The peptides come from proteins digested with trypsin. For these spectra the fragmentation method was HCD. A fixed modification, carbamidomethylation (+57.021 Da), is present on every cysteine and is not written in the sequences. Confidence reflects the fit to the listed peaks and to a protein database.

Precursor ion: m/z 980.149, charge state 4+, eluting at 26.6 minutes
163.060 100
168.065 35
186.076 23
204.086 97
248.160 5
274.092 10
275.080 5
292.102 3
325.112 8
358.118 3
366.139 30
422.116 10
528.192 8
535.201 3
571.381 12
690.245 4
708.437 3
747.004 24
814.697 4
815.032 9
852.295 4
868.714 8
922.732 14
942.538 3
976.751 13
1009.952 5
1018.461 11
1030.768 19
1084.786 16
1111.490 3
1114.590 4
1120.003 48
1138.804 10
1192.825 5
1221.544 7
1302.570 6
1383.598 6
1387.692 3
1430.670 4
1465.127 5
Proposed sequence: CNM(ox)INGTDGDSFHPLITK plus an N-glycan near 1882 Da; its composition is open (prob. 0.90)
Neutral mass: 3916.567 Da
Fragment ions:
163.060 100 unassigned
168.065 35 ox HexNAc-2H2O
186.076 23 ox HexNAc-H2O
204.086 97 ox HexNAc
248.160 5 y2
274.092 10 ox NeuAc-H2O
275.080 5 b2
292.102 3 ox NeuAc
325.112 8 unassigned
358.118 3 b3-CH4SO
366.139 30 ox HexHexNAc
422.116 10 b3
528.192 8 ox Hex2HexNAc
535.201 3 b4
571.381 12 y5
690.245 4 unassigned
708.437 3 y6
747.004 24 Y1 3+
814.697 4 Y2 3+
815.032 9 Y2 3+ M+1
852.295 4 unassigned
868.714 8 Y3 3+
922.732 14 Y4 3+
942.538 3 y8
976.751 13 Y5 3+
1009.952 5 unassigned
1018.461 11 Y0 2+
1030.768 19 unassigned
1084.786 16 unassigned
1111.490 3 unassigned
1114.590 4 y10
1120.003 48 Y1 2+
1138.804 10 unassigned
1192.825 5 unassigned
1221.544 7 Y2 2+
1302.570 6 Y3 2+
1383.598 6 Y4 2+
1387.692 3 y13
1430.670 4 unassigned
1465.127 5 unassigned